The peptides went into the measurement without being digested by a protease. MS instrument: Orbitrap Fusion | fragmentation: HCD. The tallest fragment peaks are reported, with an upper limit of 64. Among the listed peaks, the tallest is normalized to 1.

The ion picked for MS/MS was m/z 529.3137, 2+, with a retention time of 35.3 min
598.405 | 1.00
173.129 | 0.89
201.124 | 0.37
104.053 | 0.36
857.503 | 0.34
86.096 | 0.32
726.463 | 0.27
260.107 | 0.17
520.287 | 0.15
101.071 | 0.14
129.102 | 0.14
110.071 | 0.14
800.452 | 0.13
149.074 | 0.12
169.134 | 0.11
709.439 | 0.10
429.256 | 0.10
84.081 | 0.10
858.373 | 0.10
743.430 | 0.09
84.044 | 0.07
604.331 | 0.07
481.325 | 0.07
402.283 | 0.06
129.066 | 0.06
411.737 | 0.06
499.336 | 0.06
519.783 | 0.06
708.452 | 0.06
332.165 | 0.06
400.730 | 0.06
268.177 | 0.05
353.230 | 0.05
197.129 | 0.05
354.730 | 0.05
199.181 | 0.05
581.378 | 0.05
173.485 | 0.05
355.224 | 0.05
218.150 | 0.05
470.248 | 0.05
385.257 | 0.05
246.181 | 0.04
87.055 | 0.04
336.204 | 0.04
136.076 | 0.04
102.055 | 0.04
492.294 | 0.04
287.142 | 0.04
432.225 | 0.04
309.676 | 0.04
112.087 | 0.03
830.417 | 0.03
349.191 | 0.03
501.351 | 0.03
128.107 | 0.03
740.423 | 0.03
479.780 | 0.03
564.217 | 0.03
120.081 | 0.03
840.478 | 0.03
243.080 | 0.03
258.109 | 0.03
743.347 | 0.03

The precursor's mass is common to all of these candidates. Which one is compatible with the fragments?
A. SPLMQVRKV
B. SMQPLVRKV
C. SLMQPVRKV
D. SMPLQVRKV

(C)

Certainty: confident
Assignments: 246.181 [y2]; 402.283 [y3]; 501.351 [y4]; 598.405 [y5]; 726.463 [y6]; 857.503 [y7]; 429.256 [y7^2]; 201.124 [b2]; 332.165 [b3]; 385.257 [y3-NH3]; 581.378 [y5-NH3]; 709.439 [y6-NH3]; 355.224 [y6-NH3^2]; 840.478 [y7-NH3]; 173.129 [a2]; 169.134 [internal PV-CO]; 197.129 [internal PV]; 260.107 [internal MQ]; 353.230 [internal PVR]; 481.325 [internal PVRK]; 84.044 [imm Q-NH3]; 84.081 [imm K-NH3]; 86.096 [imm L/I]; 101.071 [imm Q]; 104.053 [imm M]; 112.087 [imm R-NH3]